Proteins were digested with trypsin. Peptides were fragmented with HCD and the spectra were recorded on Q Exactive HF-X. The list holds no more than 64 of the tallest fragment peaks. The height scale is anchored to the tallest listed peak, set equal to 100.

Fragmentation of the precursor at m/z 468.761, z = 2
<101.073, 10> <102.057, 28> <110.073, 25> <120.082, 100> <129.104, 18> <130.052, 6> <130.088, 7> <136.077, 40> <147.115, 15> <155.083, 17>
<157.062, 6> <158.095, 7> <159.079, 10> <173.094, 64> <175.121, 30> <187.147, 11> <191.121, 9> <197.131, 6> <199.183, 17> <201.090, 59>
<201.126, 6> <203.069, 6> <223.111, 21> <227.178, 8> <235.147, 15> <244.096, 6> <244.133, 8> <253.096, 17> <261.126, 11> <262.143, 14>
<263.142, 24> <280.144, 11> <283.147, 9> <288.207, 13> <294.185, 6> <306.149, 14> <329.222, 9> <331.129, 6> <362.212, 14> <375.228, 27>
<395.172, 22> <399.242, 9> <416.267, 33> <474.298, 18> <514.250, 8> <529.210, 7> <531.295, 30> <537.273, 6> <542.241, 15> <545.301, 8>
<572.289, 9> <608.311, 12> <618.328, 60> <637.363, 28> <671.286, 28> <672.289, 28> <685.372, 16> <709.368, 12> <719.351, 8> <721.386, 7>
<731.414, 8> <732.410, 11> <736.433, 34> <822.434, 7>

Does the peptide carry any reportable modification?
Yes - formylation on S7.

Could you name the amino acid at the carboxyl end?
K, that is, lysine.

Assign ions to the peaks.
y1 at 147.115 | y2 at 262.143 | y3 at 375.228 | y4 at 474.298 | y5 at 637.363 | y6 at 736.433 | b2 at 201.090 | y1-H2O at 129.104 | y1-NH3 at 130.088 | y2-H2O at 244.133 | a2 at 173.094 | internal-VYV at 362.212 | Imm-E at 102.057 | Imm-Y at 136.077

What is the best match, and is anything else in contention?
AEVYVLS(+27.99)K
Chance of being right: 90%

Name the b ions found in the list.
b2.

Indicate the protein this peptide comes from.
Elongation factor Tu (tuf, A0AB35FZS1, Leuconostoc gelidum), residues 308 to 315; the same sequence is also encoded elsewhere (other genes: 2).

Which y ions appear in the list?
y1, y2, y3, y4, y5 and y6.